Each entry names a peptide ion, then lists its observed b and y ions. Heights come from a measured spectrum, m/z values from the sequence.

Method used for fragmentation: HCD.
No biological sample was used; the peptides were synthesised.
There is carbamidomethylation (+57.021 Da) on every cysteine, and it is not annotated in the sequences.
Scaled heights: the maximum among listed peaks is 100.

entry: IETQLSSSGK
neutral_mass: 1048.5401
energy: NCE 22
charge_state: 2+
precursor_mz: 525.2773
peaks:
  936.463: 16.3  # y(9)
  807.421: 100.0  # y(8)
  706.373: 15.1  # y(7)
  672.356: 2.5  # b(6)
  585.324: 7.1  # b(5)
  578.314: 18.2  # y(6)
  472.240: 7.5  # b(4)
  468.735: 4.2  # y(9)++
  465.230: 21.7  # y(5)
  404.214: 22.0  # y(8)++
  378.198: 6.4  # y(4)
  344.182: 8.6  # b(3)
  291.166: 2.8  # y(3)
  243.134: 87.4  # b(2)
  204.134: 1.8  # y(2)
  147.113: 2.7  # y(1)

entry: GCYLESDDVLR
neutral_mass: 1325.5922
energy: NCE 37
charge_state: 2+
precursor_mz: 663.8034
peaks:
  1109.547: 36.9  # y(9)
  946.484: 56.3  # y(8)
  833.400: 79.8  # y(7)
  704.357: 55.3  # y(6)
  617.325: 12.0  # y(5)
  502.298: 36.7  # y(4)
  494.207: 1.4  # b(4)
  387.271: 44.2  # y(3)
  381.123: 20.9  # b(3)
  288.203: 10.7  # y(2)
  218.059: 100.0  # b(2)
  175.119: 40.1  # y(1)

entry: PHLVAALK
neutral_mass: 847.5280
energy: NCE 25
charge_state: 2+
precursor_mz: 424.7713
peaks:
  751.482: 20.0  # y(7)
  702.430: 11.5  # b(7)
  614.424: 72.1  # y(6)
  589.346: 20.2  # b(6)
  518.309: 4.8  # b(5)
  501.340: 19.3  # y(5)
  447.271: 4.2  # b(4)
  402.271: 6.7  # y(4)
  376.245: 100.0  # y(7)++
  348.203: 7.2  # b(3)
  331.234: 3.1  # y(3)
  295.176: 0.5  # b(6)++
  260.197: 6.8  # y(2)
  235.119: 63.6  # b(2)
  147.113: 19.0  # y(1)

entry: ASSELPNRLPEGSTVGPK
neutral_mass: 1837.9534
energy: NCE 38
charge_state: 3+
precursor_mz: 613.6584
peaks:
  1439.713: 0.6  # b(14)
  1351.733: 2.5  # y(13)
  1254.680: 1.5  # y(12)
  1194.611: 1.2  # b(11)
  1065.569: 1.9  # b(10)
  984.536: 4.1  # y(10)
  968.516: 0.5  # b(9)
  884.465: 2.9  # y(17)++
  871.452: 19.1  # y(9)
  855.432: 2.4  # b(8)
  840.949: 9.1  # y(16)++
  797.433: 5.0  # y(15)++
  774.399: 4.8  # y(8)
  732.912: 21.7  # y(14)++
  676.370: 100.0  # y(13)++
  645.357: 11.5  # y(7)
  627.844: 6.5  # y(12)++
  588.335: 1.9  # y(6)
  570.822: 2.3  # y(11)++
  533.288: 0.5  # b(10)++
  501.303: 4.1  # y(5)
  488.235: 1.0  # b(5)
  436.230: 1.2  # y(9)++
  400.255: 11.3  # y(4)
  375.151: 5.3  # b(4)
  323.182: 0.6  # y(7)++
  301.187: 58.7  # y(3)
  246.108: 1.6  # b(3)
  244.166: 35.6  # y(2)
  159.076: 13.1  # b(2)
  147.113: 9.4  # y(1)

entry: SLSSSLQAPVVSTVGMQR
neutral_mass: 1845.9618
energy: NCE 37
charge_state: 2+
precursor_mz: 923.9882
peaks:
  1385.757: 10.3  # y(13)
  1272.673: 23.7  # y(12)
  1144.614: 47.5  # y(11)
  1073.577: 100.0  # y(10)
  877.456: 9.3  # y(8)
  778.388: 14.4  # y(7)
  375.187: 7.4  # b(4)
  303.178: 7.8  # y(2)
  288.155: 8.2  # b(3)
  201.123: 22.8  # b(2)
  175.119: 18.4  # y(1)

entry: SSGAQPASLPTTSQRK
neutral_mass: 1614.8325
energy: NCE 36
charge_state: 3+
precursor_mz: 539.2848
peaks:
  1185.659: 9.8  # y(11)
  1088.606: 7.4  # y(10)
  1017.569: 14.1  # y(9)
  930.537: 5.7  # y(8)
  817.453: 100.0  # y(7)
  721.392: 4.2  # y(14)++
  720.400: 11.2  # y(6)
  686.310: 0.6  # b(8)
  619.352: 9.2  # y(5)
  599.278: 0.5  # b(7)
  593.333: 22.2  # y(11)++
  544.807: 2.8  # y(10)++
  518.305: 5.2  # y(4)
  509.288: 4.2  # y(9)++
  465.772: 3.0  # y(8)++
  431.272: 1.0  # y(3)
  431.188: 4.1  # b(5)
  409.230: 20.3  # y(7)++
  360.704: 1.1  # y(6)++
  303.214: 0.6  # y(2)
  303.130: 9.7  # b(4)
  232.093: 11.3  # b(3)
  175.071: 7.1  # b(2)
  147.113: 0.6  # y(1)

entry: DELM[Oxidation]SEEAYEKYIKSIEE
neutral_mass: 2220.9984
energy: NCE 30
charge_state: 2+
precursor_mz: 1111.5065
peaks:
  1504.615: 7.2  # b(12)
  1501.742: 4.7  # y(12)
  1372.699: 11.1  # y(11)
  1301.662: 17.0  # y(10)
  1213.457: 7.5  # b(10)
  1138.599: 19.4  # y(9)
  1084.414: 15.0  # b(9)
  1053.993: 13.5  # y(17)++
  1037.980: 20.1  # b(17)++
  1009.556: 30.9  # y(8)
  989.472: 22.9  # y(16)++
  973.459: 19.5  # b(16)++
  932.930: 27.1  # y(15)++
  921.351: 18.1  # b(8)
  916.917: 44.4  # b(15)++
  881.461: 29.6  # y(7)
  873.401: 4.4  # b(14)++
  859.412: 14.7  # y(14)++
  752.811: 6.1  # b(12)++
  751.375: 3.8  # y(12)++
  721.271: 12.5  # b(6)
  718.398: 22.7  # y(6)
  605.314: 100.0  # y(5)
  592.228: 9.7  # b(5)
  505.196: 46.8  # b(4)
  477.219: 14.7  # y(4)
  358.161: 97.7  # b(3)
  277.103: 19.6  # y(2)
  245.077: 83.8  # b(2)
  148.060: 3.1  # y(1)